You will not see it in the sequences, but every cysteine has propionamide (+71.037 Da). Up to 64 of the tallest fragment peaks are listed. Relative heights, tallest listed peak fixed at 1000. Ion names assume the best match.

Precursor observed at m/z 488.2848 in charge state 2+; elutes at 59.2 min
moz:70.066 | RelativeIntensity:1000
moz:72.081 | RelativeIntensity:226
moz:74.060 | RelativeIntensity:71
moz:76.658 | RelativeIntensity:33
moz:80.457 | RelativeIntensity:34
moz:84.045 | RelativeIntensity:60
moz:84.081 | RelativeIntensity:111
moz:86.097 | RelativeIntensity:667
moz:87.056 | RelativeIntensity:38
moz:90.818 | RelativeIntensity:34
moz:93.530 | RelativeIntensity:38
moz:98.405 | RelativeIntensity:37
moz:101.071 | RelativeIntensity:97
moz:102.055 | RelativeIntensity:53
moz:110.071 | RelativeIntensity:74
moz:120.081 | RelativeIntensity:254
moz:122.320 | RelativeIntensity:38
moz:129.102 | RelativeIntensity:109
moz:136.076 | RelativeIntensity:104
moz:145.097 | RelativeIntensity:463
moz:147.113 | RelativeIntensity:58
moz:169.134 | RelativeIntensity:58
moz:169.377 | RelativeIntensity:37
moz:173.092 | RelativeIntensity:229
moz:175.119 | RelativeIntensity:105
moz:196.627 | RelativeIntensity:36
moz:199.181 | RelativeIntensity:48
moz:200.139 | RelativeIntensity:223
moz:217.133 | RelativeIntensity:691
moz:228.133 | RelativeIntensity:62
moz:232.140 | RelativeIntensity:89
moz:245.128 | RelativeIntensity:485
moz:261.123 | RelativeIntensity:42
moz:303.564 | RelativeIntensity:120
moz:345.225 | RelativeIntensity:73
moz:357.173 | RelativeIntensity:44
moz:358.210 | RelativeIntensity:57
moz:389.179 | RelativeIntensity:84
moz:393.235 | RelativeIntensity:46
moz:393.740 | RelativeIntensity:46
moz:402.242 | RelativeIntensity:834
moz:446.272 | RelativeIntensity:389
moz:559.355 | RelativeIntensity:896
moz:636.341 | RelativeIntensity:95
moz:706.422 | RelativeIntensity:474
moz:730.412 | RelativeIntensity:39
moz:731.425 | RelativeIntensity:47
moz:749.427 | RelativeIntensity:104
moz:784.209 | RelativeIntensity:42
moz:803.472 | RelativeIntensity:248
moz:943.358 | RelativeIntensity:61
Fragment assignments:
- 70.066: immonium P
- 74.060: a1
- 86.097: immonium L/I
- 120.081: immonium F
- 145.097: a2
- 173.092: b2
- 175.119: y1
- 217.133: internal PF-CO
- 232.140: y2
- 245.128: internal PF
- 345.225: y3
- 358.210: internal PFL
- 393.235: y7-H2O++
- 393.740: y7-H2O++ isotope
- 402.242: y7++
- 446.272: y4
- 559.355: y5
- 706.422: y6
- 803.472: y7
ID: TAPFLTLGR
Assignment confidence: high
Modified residues: none; Molecular formula: C45H74N12O12; Theoretical neutral mass: 974.5549 Da; Precursor mass error: +0.1 ppm; Explained intensity: 76%; Backbone bonds with an ion: 7 of 8; Protein: Indoleamine 2,3-dioxygenase 2 (IDO2, E1BPE1); Residues the ladder does not order: T1-A2

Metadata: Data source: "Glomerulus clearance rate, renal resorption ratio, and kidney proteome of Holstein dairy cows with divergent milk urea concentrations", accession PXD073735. The analysed material came from Bos taurus. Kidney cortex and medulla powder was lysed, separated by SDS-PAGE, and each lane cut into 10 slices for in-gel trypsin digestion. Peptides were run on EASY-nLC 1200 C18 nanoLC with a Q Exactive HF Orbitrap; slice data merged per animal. Recorded for this sample: strain: German Holstein; material: kidney cortex and medulla; medium: total mixed ration, 15% crude protein. The digesting enzyme was trypsin. Measured on Q Exactive HF.